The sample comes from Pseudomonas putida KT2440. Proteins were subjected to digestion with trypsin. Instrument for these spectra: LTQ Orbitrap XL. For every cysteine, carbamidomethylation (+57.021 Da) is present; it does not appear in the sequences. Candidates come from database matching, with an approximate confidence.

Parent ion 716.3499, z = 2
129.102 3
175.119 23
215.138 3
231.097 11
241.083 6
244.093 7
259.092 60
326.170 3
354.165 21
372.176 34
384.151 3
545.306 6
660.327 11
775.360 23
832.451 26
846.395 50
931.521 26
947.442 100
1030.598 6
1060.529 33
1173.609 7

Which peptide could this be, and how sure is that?
EELLTADDELQR, 0.99

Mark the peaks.
175.119  y1
545.306  y4
660.327  y5
775.360  y6
846.395  y7
947.442  y8
1060.529  y9
1173.609  y10
259.092  b2
372.176  b3
241.083  b2-18
354.165  b3-18
231.097  a2
215.138  int(LT)

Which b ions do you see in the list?
b2 and b3.

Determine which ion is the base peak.
The ion observed at m/z 947.442 is y8. It represents the last 8 residues (TADDELQR), charge 1+.